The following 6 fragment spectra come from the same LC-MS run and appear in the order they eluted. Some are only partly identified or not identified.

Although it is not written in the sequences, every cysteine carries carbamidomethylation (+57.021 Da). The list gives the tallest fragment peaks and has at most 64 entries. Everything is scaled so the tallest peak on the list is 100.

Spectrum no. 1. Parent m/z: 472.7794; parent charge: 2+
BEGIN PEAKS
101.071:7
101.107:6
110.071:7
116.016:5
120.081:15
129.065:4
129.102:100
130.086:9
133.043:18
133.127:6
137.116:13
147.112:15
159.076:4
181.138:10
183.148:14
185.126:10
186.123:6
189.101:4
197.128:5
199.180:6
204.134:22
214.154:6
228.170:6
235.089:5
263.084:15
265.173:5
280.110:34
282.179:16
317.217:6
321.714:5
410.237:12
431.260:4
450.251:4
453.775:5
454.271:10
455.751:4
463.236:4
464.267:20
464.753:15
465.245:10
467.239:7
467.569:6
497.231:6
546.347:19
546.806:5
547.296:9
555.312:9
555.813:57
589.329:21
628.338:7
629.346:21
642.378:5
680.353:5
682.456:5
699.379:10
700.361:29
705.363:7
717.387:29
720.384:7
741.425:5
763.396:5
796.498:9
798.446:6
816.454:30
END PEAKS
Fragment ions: 147.112 -> y1; 204.134 -> y2; 317.217 -> y3; 431.260 -> y4; 589.329 -> y6; 717.387 -> y7; 816.454 -> y8; 228.170 -> b2; 628.338 -> b6; 741.425 -> b7; 798.446 -> b8; 129.102 -> y1-H2O; 130.086 -> y1-NH3; 186.123 -> y2-H2O; 699.379 -> y7-H2O; 700.361 -> y7-NH3; 101.107 -> a1; 464.267 -> p-NH3++; 101.071 -> imm(Q)
Candidate: KVQGTNLGK
Confidence: 0.99
Other candidates: none in contention
Formula: C40H73N13O13 | Error: -0.9 ppm | From protein: Ribosomal protein S6 kinase beta-2 (RPS6KB2, Q9UBS0) | Position in protein: 86-94 | Precursor neutral mass: 943.544 Da | Order taken from the database: G4-T5

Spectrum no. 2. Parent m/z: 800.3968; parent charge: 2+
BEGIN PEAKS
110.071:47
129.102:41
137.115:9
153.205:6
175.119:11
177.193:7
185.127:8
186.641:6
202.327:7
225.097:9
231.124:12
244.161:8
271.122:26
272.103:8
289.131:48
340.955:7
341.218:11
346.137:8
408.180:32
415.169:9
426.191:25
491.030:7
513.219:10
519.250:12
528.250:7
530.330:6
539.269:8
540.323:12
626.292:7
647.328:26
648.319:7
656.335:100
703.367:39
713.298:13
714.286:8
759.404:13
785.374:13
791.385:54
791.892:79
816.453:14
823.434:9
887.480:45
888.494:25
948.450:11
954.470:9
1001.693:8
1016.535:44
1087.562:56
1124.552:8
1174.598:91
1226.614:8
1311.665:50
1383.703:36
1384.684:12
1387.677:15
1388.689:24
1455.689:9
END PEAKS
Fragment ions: 175.119 -> y1; 519.250 -> y4; 703.367 -> y6; 816.453 -> y7; 887.480 -> y8; 1016.535 -> y9; 1087.562 -> y10; 1174.598 -> y11; 1311.665 -> y12; 656.335 -> y12++; 289.131 -> b2; 426.191 -> b3; 513.219 -> b4; 713.298 -> b6; 647.328 -> y12-H2O++; 271.122 -> b2-H2O; 272.103 -> b2-NH3; 408.180 -> b3-H2O; 791.385 -> p-H2O++; 791.892 -> p-NH3++; 185.127 -> int(AI); 225.097 -> int(HS); 110.071 -> imm(H)
Candidate: CKHSAEAIALEQSR
Confidence: 0.99
Other candidates: none in contention
Formula: C65H110N22O23S | Error: -2.8 ppm | From protein: Histone-lysine N-methyltransferase EHMT2 (EHMT2, Q96KQ7) | Position in protein: 1175-1188 | Precursor neutral mass: 1598.779 Da | Order taken from the database: C1-K2, A9-L10, E11-S13

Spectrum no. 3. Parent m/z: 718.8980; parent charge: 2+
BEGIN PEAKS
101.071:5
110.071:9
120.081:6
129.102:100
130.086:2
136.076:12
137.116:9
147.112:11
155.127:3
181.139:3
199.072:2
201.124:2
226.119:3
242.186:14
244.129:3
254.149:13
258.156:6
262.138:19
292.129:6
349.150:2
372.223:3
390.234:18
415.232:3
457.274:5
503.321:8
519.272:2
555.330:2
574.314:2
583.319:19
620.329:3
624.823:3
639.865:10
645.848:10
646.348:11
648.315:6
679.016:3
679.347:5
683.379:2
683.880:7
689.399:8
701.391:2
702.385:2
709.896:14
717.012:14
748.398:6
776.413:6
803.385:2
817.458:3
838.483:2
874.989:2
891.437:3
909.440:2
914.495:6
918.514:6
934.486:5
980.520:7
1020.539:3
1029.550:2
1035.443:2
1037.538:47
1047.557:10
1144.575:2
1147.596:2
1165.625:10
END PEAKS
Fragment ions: 147.112 -> y1; 262.138 -> y2; 390.234 -> y3; 503.321 -> y4; 689.399 -> y5; 817.458 -> y6; 980.520 -> y7; 1037.538 -> y8; 519.272 -> y8++; 1165.625 -> y9; 583.319 -> y9++; 639.865 -> y10++; 683.379 -> y11++; 457.274 -> b5; 620.329 -> b6; 748.398 -> b7; 934.486 -> b8; 1047.557 -> b9; 645.848 -> b11++; 129.102 -> y1-H2O; 130.086 -> y1-NH3; 244.129 -> y2-H2O; 372.223 -> y3-H2O; 574.314 -> y9-H2O++; 254.149 -> b3-H2O; 1029.550 -> b9-H2O; 709.896 -> p-H2O++; 201.124 -> int(SL); 242.186 -> int(LK); 292.129 -> int(YQ); 349.150 -> int(GYQ); 101.071 -> imm(Q); 136.076 -> imm(Y); 646.348 -> b11++ M+1
Candidate: ASLKGYQWLKDK
Confidence: 0.75
Other candidates: ASIKGYQWLKDK (0.20)
Precursor neutral mass: 1435.781 Da

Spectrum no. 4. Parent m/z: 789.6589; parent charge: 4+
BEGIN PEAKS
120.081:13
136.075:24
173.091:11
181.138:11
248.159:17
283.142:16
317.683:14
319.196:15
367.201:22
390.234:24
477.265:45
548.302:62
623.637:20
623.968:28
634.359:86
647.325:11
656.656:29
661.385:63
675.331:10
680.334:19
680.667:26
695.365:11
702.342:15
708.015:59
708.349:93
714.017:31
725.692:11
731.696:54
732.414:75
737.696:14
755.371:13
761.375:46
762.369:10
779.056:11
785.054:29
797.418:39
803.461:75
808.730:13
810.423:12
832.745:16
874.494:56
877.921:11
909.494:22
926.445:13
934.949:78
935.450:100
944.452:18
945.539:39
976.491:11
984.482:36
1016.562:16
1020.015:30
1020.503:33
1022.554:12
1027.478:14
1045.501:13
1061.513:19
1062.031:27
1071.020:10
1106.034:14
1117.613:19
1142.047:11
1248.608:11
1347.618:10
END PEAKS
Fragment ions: 248.159 -> y2; 319.196 -> y3; 390.234 -> y4; 477.265 -> y5; 548.302 -> y6; 661.385 -> y7; 732.414 -> y8; 803.461 -> y9; 874.494 -> y10; 945.539 -> y11; 1016.562 -> y12; 1117.613 -> y13; 877.921 -> b16++; 934.949 -> b17++; 623.637 -> b17+++; 984.482 -> b18++; 656.656 -> b18+++; 1020.015 -> b19++; 680.334 -> b19+++; 714.017 -> b20+++; 1106.034 -> b21++; 737.696 -> b21+++; 761.375 -> b22+++; 785.054 -> b23+++; 808.730 -> b24+++; 926.445 -> b17-NH3++; 1061.513 -> b20-H2O++; 173.091 -> int(AT); 623.968 -> b17+++ M+1; 680.667 -> b19+++ M+1; 935.450 -> b17++ M+1
Candidate: ESDTGKKKVEHEISEGNVATAAAAALASAATK
Confidence: 0.90
Other candidates: none in contention
Formula: C132H223N39O50 | Error: -1.3 ppm | From protein: SWI/SNF complex subunit SMARCC1 (SMARCC1, Q92922) | Position in protein: 849-880 | Precursor neutral mass: 3154.606 Da | Order taken from the database: E1-G16, T31-K32

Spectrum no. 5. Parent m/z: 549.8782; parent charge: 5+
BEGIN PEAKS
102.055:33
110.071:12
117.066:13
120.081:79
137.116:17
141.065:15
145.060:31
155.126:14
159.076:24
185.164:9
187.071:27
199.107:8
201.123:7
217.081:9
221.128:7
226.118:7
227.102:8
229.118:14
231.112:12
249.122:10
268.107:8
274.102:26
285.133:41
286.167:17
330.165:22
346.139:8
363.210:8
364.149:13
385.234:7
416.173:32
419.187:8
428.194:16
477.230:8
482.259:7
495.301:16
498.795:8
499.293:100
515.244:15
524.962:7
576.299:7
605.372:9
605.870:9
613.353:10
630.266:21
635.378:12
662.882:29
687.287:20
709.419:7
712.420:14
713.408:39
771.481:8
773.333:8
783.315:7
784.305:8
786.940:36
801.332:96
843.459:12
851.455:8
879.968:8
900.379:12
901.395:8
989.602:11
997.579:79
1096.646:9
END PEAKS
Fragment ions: 786.940 -> y13++; 524.962 -> y13+++; 851.455 -> y14++; 879.968 -> y15++; 285.133 -> b2; 416.173 -> b3; 515.244 -> b4; 630.266 -> b5; 687.287 -> b6; 801.332 -> b7; 249.122 -> b4-H2O++; 783.315 -> b7-H2O; 784.305 -> b7-NH3; 773.333 -> a7; 274.102 -> int(SGE); 330.165 -> int(TDL); 346.139 -> int(FTD-H2O); 364.149 -> int(FTD); 477.230 -> int(FTDL); 102.055 -> imm(E); 110.071 -> imm(H); 120.081 -> imm(F)
Candidate: FHMVDGNVSGEFTDLVPEKHIVM[Oxidation]K
Confidence: 0.90
Other candidates: none in contention
Formula: C122H189N31O37S2 | Error: +8.9 ppm | From protein: Activator of 90 kDa heat shock protein ATPase homolog 1 (AHSA1, O95433) | Position in protein: 250-273 | Precursor neutral mass: 2744.355 Da | Order taken from the database: F1-H2, V8-S9, F12-K24

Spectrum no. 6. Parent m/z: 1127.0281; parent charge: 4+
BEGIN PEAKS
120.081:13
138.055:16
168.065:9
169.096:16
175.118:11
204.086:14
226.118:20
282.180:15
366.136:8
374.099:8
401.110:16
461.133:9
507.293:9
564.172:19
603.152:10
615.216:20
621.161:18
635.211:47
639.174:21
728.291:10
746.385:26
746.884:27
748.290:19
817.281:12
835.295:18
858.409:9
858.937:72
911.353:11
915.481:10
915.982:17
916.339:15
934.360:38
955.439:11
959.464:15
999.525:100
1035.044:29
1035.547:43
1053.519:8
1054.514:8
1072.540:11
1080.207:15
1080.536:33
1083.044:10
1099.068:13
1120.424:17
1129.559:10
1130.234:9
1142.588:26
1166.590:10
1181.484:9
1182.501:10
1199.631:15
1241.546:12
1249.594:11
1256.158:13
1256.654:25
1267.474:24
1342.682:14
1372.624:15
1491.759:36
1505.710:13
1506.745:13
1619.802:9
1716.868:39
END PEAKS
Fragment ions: 175.118 -> y1; 1053.519 -> y8; 1166.590 -> y9; 1491.759 -> y12; 746.385 -> y12++; 1716.868 -> y14; 858.937 -> y14++; 915.481 -> y15++; 999.525 -> y17++; 1035.044 -> y18++; 1099.068 -> y19++; 1142.588 -> y20++; 1256.158 -> y22++; 1080.207 -> y28+++; 639.174 -> b5; 835.295 -> b7; 934.360 -> b8; 1120.424 -> b10; 374.099 -> b3-H2O; 461.133 -> b4-H2O; 621.161 -> b5-H2O; 817.281 -> b7-H2O; 169.096 -> int(AP); 226.118 -> int(PQ); 282.180 -> int(PAL); 507.293 -> int(PALPQ); 615.216 -> int(PCQND); 120.081 -> imm(F); 746.884 -> y12++ M+1; 915.982 -> y15++ M+1; 1035.547 -> y18++ M+1; 1054.514 -> y8 M+1; 1080.536 -> y28+++ M+1; 1256.654 -> y22++ M+1
Candidate: EM[Oxidation]DSCPVVGEFPCQNDINLSQAPALPQPEVIQNMTEFKR
Confidence: 0.90
Other candidates: none in contention
Formula: C192H302N52O65S4 | Error: +0.6 ppm | From protein: Insulin-degrading enzyme (IDE, P14735) | Position in protein: 962-1000 | Precursor neutral mass: 4504.083 Da | Order taken from the database: E1-C5, P6-V7, G9-E10, P12-I17, N18-L19, P23-A24, P26-Q27, P28-V30, Q32-K38

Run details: organism=Homo sapiens. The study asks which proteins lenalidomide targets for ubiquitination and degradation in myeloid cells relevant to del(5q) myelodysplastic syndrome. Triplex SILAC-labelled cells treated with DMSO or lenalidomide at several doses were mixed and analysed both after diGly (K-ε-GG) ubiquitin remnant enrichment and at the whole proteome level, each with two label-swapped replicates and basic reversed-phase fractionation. The protease used was trypsin. The fragmentation method was HCD.